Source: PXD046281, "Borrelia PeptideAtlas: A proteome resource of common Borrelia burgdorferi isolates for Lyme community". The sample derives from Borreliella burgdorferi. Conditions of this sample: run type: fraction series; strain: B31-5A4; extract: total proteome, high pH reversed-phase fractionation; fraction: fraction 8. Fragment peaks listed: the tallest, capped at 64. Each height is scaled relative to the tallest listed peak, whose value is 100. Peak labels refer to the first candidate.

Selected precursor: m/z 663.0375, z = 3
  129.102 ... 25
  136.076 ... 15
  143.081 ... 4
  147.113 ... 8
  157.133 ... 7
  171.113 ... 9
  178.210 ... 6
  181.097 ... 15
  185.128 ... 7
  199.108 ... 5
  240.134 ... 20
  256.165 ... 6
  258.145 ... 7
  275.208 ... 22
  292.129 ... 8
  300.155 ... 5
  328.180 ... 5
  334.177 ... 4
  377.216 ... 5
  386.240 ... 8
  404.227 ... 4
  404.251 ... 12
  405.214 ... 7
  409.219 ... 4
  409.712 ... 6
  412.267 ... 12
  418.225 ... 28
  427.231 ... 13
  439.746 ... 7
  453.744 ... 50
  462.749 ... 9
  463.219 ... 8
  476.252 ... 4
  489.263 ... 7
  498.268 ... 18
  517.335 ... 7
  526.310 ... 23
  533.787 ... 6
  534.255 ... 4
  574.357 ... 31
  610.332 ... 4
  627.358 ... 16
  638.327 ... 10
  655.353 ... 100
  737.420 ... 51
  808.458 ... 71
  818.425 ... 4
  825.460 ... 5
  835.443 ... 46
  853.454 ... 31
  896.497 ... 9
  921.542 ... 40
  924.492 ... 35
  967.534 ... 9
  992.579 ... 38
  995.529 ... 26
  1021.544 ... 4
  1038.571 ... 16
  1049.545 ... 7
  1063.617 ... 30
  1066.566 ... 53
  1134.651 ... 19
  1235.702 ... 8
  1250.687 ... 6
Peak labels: y1+ 147.113 | y2+ 275.208 | y3+ 404.251 | y4+ 517.335 | y5+ 574.357 | y6+ 737.420 | y7+ 808.458 | y8+ 921.542 | y9+ 992.579 | y10+ 1063.617 | y11+ 1134.651 | y12+ 1235.702 | b4+ 526.310 | b5+ 655.353 | b5++ 328.180 | b7+ 853.454 | b7++ 427.231 | b8+ 924.492 | b8++ 462.749 | b9+ 995.529 | b9++ 498.268 | b10+ 1066.566 | b10++ 533.787 | b12+ 1250.687 | y1-H2O+ 129.102 | y3-H2O+ 386.240 | b5-NH3+ 638.327 | b7-H2O+ 835.443 | b7-H2O++ 418.225 | b8-H2O++ 453.744 | b9-H2O++ 489.263 | b10-NH3+ 1049.545 | a5+ 627.358 | a7+ 825.460 | a8+ 896.497 | a9+ 967.534 | a10+ 1038.571 | AA internal 143.081 | AL-CO internal 157.133 | GI internal 171.113 | PT-H2O internal 181.097 | AL internal 185.128 | PT internal 199.108 | EK-H2O internal 240.134 | AAL internal 256.165 | EK internal 258.145 | AYG internal 292.129 | GIE internal 300.155 | YGI internal 334.177 | LAYG internal 405.214 | YGIE internal 463.219 | Imm-Y 136.076
Rank 1: [Acetyl]-RIVN[Deamidated]EPTAAALAYGIEKK
Confidence in the match: high, 99%
PTMs: acetylation on the N-terminus and deamidation on N4 | Monoisotopic mass: 1986.0786 Da | Share of listed intensity explained: 94% | Cleavages seen: 14 of 17 | Measured neutral mass: 1986.091 Da | Order not shown by the fragments: R1-N4